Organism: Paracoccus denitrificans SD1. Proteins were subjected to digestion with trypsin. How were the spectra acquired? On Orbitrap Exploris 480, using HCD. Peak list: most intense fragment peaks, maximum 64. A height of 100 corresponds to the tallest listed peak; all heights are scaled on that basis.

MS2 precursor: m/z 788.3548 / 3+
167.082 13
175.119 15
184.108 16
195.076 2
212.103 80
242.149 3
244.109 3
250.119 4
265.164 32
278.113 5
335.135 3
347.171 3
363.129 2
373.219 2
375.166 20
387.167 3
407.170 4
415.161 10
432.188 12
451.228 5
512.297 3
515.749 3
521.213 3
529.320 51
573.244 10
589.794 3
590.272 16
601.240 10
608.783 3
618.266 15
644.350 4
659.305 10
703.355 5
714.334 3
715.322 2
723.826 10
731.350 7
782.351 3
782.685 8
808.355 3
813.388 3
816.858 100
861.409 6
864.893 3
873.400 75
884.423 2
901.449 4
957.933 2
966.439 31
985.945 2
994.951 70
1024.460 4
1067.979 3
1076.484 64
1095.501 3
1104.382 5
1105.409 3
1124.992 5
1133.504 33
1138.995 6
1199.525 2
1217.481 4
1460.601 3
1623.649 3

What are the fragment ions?
175.119 = y1 +R; 529.320 = y4 +PTR; 265.164 = y4^2+; 644.350 = y5 +D; 901.449 = y8 +AGE; 451.228 = y8^2+; 515.749 = y9^2+ +E; 608.783 = y11^2+ +GE; 659.305 = y12^2+ +T; 723.826 = y13^2+ +E; 816.858 = y15^2+ +GE; 873.400 = y16^2+ +I; 966.439 = y17^2+ +W; 994.951 = y18^2+ +G; 1076.484 = y19^2+ +Y; 1133.504 = y20^2+ +N; 212.103 = b2 +PN; 375.166 = b3 +Y; 432.188 = b4 +G; 618.266 = b5 +W; 731.350 = b6 +I; 512.297 = y4-NH3; 813.388 = y7-NH3; 884.423 = y8-NH3; 1199.525 = y11-NH3; 864.893 = y16-NH3^2+; 957.933 = y17-NH3^2+; 985.945 = y18-H2O^2+; 1124.992 = y20-NH3^2+; 195.076 = b2-NH3; 415.161 = b4-NH3; 601.240 = b5-NH3; 184.108 = a2; 347.171 = a3; 590.272 = a5; 703.355 = a6; 782.351 = precursor-H2O^3+; 782.685 = precursor-NH3^3+; 244.109 = internal GW; 250.119 = internal NY-CO; 278.113 = internal NY; 335.135 = internal NYG; 407.170 = internal YGW; 521.213 = internal NYGW

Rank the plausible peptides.
PNYGWIGEETGEEAGEDPTRR [confident, 99%]